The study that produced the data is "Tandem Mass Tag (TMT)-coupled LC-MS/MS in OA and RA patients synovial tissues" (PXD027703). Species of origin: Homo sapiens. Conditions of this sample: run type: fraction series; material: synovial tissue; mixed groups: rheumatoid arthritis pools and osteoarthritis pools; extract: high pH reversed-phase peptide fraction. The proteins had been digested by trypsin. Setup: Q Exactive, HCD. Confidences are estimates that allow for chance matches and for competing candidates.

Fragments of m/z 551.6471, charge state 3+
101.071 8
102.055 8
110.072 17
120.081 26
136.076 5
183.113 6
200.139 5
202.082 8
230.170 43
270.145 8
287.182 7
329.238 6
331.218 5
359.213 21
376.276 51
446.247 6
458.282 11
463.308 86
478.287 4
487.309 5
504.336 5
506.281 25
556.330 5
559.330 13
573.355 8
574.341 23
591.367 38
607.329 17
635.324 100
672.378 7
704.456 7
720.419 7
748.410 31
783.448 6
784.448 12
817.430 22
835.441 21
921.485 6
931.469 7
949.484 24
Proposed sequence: [+229.1629]-EFEISNLQSK[+229.1629]
ID confidence: 0.99
Also possible: n/a
Bond coverage: 9 of 9
Protein's organism: Homo sapiens
Precursor neutral mass: 1651.919 Da
Marked peaks: {"101.071": "immonium Q", "102.055": "immonium E", "120.081": "immonium F", "202.082": "int SN", "230.170": "cleaved tag", "287.182": "y3-18(2+)", "331.218": "a1", "359.213": "b1", "376.276": "y1", "463.308": "y2", "478.287": "a2", "506.281": "b2", "573.355": "y3-18", "574.341": "y3-17", "591.367": "y3", "607.329": "a3", "635.324": "b3", "704.456": "y4", "720.419": "a4", "748.410": "b4", "817.430": "b5-18", "835.441": "b5", "921.485": "a6", "931.469": "b6-18", "949.484": "b6"}